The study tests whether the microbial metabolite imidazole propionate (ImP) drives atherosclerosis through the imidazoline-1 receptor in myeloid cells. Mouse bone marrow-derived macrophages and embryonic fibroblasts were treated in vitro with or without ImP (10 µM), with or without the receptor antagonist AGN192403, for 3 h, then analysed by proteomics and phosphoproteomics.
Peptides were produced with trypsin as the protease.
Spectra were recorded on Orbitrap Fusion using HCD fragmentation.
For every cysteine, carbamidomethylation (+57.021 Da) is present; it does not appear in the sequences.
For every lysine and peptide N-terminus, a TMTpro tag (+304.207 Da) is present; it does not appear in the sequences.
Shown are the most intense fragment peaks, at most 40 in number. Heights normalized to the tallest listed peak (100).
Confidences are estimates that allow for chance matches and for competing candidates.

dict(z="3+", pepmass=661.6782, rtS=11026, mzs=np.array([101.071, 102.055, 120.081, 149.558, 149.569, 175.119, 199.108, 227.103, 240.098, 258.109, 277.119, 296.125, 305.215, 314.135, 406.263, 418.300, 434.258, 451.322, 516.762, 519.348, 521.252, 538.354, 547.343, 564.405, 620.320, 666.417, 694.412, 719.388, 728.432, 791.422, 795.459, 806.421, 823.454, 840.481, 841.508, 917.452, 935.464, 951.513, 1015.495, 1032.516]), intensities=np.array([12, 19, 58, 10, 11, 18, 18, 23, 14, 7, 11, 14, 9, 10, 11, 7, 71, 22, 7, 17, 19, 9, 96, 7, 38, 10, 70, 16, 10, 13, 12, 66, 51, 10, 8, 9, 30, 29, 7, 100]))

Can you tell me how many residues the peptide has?
14 amino acid residues.

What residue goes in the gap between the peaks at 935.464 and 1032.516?
Peak-to-peak difference 97.052; matches proline (P), residue mass 97.053.

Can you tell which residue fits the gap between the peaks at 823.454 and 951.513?
For a gap of 128.059, the match is glutamine (Q), with residue mass 128.059.

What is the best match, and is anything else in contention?
EIFEQPESVVNTMR, confident

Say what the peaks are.
y9: 1032.52
b2: 547.34
b1: 434.26
b3: 694.41
y7: 806.42
immonium F: 120.08
b4: 823.45
y5: 620.32
y8: 935.46
b5: 951.51
int. PE: 227.10
y4: 521.25
immonium E: 102.06
int. PE-CO: 199.11
y1: 175.12
a2: 519.35
y6: 719.39
int. EQ-H2O: 240.10
int. PES-H2O: 296.13
immonium Q: 101.07
a4: 795.46
int. FE: 277.12
a1: 406.26
int. PES: 314.14
a3: 666.42
y8-H2O: 917.45
whole tag: 305.22
int. EQ: 258.11
y9^2+: 516.76
y9-NH3: 1015.50

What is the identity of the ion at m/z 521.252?
You are looking at y4 at m/z 521.252, which corresponds to the last 4 residues (NTMR), charge 1+.

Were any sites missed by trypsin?
Count: 0.